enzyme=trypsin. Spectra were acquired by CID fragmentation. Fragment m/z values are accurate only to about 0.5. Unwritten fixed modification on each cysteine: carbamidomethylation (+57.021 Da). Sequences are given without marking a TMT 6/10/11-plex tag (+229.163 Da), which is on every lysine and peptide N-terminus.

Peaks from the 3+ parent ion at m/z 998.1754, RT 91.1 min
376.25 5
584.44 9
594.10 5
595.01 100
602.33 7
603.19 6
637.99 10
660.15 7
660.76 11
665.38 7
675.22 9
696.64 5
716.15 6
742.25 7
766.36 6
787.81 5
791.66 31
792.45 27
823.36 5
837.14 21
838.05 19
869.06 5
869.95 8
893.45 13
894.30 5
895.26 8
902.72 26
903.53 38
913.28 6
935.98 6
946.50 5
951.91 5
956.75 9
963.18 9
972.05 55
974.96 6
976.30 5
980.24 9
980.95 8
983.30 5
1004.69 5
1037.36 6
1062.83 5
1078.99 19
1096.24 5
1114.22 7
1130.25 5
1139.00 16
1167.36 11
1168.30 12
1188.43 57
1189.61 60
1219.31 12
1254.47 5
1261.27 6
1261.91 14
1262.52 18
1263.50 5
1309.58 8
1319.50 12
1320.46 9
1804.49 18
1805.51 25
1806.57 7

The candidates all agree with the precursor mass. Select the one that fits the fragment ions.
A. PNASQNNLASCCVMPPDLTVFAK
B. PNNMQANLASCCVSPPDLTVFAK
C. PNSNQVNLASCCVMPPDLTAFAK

(C)

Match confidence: near certain, 99%
Fragment assignments: y9++ = 595.01 | y9+ = 1188.43 | b14++ = 902.72 | b13++ = 837.14 | b14+ = 1804.49 | y10+ = 1319.50 | b9+ = 1167.36 | b9++ = 584.44 | y10+ M+1 = 1320.46 | y13++ = 869.95 | y10++ = 660.15 | y4+ = 665.38 | a5+ = 742.25 | y5+ = 766.36 | y14++ = 913.28 | y1+ = 376.25 | b6+ = 869.06 | y3+ = 594.10 | b7+ = 983.30 | b8+ = 1096.24 | y7-H2O+ = 976.30 | b12++ = 787.81 | b10+ = 1254.47